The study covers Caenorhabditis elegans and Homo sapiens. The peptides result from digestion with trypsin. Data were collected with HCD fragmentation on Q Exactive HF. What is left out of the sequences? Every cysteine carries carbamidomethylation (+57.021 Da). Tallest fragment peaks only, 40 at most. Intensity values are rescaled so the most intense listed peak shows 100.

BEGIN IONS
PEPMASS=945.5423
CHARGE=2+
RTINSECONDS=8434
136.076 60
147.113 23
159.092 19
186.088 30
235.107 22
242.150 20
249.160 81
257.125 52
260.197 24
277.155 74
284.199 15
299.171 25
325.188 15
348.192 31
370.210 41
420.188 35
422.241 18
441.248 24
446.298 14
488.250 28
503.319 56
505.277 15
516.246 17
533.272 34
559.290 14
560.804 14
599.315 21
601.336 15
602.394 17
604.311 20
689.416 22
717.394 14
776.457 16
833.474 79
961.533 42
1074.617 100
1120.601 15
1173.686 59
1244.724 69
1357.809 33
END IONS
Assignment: IYAGQLAVLQGSSVGSVIK
Certainty: 99%
Calculated mass: 1889.0622 Da; Mass error: +4.1 ppm; Explained intensity: 85%; Cleavages seen: 15 of 18; Protein match: NADPH-dependent 3-demethoxyubiquinone 3-hydroxylase, mitochondrial (clk-1, P48376); Observed mass: 1889.070 Da; Residues the ladder does not order: I1-Y2, G4-Q5, S16-V17
Annotation:
136.076,imm(Y)
147.113,y1
186.088,internal GQ
235.107,internal YA
242.150,internal QL
249.160,a2
257.125,internal AGQ
260.197,y2
277.155,b2
284.199,internal LAV
299.171,internal GQL
348.192,b3
370.210,internal AGQL
420.188,internal YAGQ
446.298,y4
503.319,y5
505.277,a5
516.246,b5-NH3
533.272,b5
602.394,y6
689.416,y7
717.394,b7
776.457,y8
833.474,y9
961.533,y10
1074.617,y11
1173.686,y12
1244.724,y13
1357.809,y14